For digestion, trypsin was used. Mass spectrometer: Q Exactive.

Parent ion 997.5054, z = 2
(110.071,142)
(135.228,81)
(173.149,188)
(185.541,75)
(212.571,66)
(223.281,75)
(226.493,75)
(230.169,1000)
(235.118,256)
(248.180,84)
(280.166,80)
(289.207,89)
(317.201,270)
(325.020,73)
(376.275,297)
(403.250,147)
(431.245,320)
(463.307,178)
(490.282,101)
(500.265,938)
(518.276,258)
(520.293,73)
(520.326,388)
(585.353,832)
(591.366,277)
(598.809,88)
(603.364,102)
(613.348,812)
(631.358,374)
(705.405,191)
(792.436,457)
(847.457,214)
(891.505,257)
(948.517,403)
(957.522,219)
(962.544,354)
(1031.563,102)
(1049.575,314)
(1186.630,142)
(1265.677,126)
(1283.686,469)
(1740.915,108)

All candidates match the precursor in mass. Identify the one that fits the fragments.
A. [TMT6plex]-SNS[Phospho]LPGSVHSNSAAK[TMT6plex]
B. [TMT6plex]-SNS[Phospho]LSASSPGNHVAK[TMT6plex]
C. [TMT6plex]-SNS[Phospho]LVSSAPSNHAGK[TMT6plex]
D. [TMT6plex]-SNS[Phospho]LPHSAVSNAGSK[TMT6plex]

The answer is [TMT6plex]-SNS[Phospho]LPHSAVSNAGSK[TMT6plex], option D. Matched b and y fragment ions: 5 for A, 4 for B, 4 for C and 13 for D.

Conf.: good, 85%
Lower-ranked matches: [TMT6plex]-SNSLPHS[Phospho]AVSNAGSK[TMT6plex], speculative, 15%
Peak annotations, taking the likeliest candidate: 110.07 [immonium H], 230.17 [tag ion], 235.12 [internal PH], 289.21 [a1], 317.20 [b1], 376.28 [y1], 403.25 [a2], 431.25 [b2], 463.31 [y2], 500.27 [b3-H3PO4], 520.33 [y3], 591.37 [y4], 613.35 [b4-H3PO4], 705.41 [y5], 792.44 [y6], 847.46 [b6-H3PO4], 891.51 [y7], 948.52 [prec-H3PO4^2], 962.54 [y8], 1031.56 [y9-H2O], 1049.58 [y9], 1186.63 [y10], 1265.68 [y11-H2O], 1283.69 [y11]